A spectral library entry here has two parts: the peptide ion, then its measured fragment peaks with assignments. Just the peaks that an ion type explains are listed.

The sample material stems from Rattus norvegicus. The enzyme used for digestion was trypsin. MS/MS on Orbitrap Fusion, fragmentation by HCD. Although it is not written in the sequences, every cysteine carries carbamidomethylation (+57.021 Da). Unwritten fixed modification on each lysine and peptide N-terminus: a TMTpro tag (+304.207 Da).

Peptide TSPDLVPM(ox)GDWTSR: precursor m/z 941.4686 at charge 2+
549.278 1000 <y4>
705.373 541 <b4>
406.262 514 <b1>
493.294 491 <b2>
901.416 401 <y8-CH4SO>
305.214 378 <cleaved tag>
917.525 366 <b6>
818.458 339 <b5>
1113.567 297 <y10-CH4SO>
175.119 265 <y1>
889.532 209 <a6>
262.151 155 <y2>
909.472 144 <precursor-CH4SO++>
721.327 123 <y6>
346.172 113 <y3-NH3>
1325.649 103 <y12-CH4SO>
378.267 101 <a1>
465.299 92 <a2>
475.283 87 <b2-H2O>
245.124 87 <y2-NH3>
965.413 82 <y8>
532.252 72 <y4-NH3>
159.092 67 <W immonium>
1412.678 66 <y13-CH4SO>
790.461 66 <a5>
417.144 64 <internal PM(ox)GD>
1000.484 64 <y9-CH4SO>
326.171 58 <internal PDL>
531.268 58 <y4-H2O>
363.198 53 <y3>
How sure: very high, 99%

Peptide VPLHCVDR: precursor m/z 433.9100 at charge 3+
404.283 1000 <b1>
175.119 399 <y1>
549.245 335 <y4>
376.288 281 <a1>
232.111 217 <internal CV-CO>
305.214 189 <cleaved tag>
686.304 141 <y5>
298.097 120 <internal HC>
614.420 119 <b3>
343.656 102 <y5++>
389.214 91 <y3>
896.440 91 <y7>
273.119 70 <y2-NH3>
260.106 60 <internal CV>
586.425 57 <a3>
158.092 57 <y1-NH3>
501.336 52 <b2>
532.218 49 <y4-NH3>
290.146 43 <y2>
799.388 37 <y6>
375.133 36 <internal CVD>
512.192 34 <internal HCVD>
348.203 31 <internal PLH>
251.150 29 <internal LH>
397.165 24 <internal HCV>
669.277 21 <y5-NH3>
270.102 19 <internal HC-CO>
508.233 15 <internal PLHC>
411.181 14 <internal LHC>
372.188 13 <y3-NH3>
722.330 12 <internal PLHCVD>
How sure: very high, 99%

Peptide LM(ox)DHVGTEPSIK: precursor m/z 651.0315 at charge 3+
451.320 1000 <y1>
748.489 945 <y4>
409.214 826 <b4++>
616.363 642 <b3-CH4SO>
305.215 567 <cleaved tag>
680.361 450 <b3>
564.404 297 <y2>
753.422 292 <b4-CH4SO>
418.299 270 <b1>
528.777 159 <b7-H2O++>
1035.600 154 <y7>
487.258 148 <b6++>
458.748 129 <b5++>
390.304 128 <a1>
565.334 122 <b2>
374.748 101 <y4++>
817.419 100 <b4>
501.336 92 <b2-CH4SO>
How sure: very high, 99%

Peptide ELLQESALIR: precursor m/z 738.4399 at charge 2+
175.119 1000 <y1>
305.215 777 <cleaved tag>
434.257 369 <b1>
547.341 267 <b2>
559.356 260 <y5>
660.426 153 <b3>
271.176 151 <y2-NH3>
158.092 133 <y1-NH3>
406.262 121 <a1>
1042.625 121 <y9>
288.203 106 <y2>
788.485 87 <b4>
How sure: very high, 99%

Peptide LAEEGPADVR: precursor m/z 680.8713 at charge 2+
274.187 1000 <y2>
175.119 163 <y1>
614.325 131 <y6>
418.298 107 <b1>
1087.558 76 <b8>
305.214 70 <cleaved tag>
618.378 70 <b3>
489.335 65 <b2>
747.420 59 <b4>
390.303 55 <a1>
804.441 54 <b5>
257.161 53 <y2-NH3>
284.124 43 <internal EGP>
743.367 41 <y7>
943.447 35 <y9>
341.145 32 <internal GPAD>
158.092 25 <y1-NH3>
597.299 20 <y6-NH3>
372.188 18 <y7++>
557.304 17 <y5>
389.214 16 <y3>
590.382 14 <a3>
256.177 13 <y2-H2O>
719.425 13 <a4>
872.410 12 <y8>
540.277 12 <y5-NH3>
786.431 10 <b5-H2O>
How sure: very high, 99%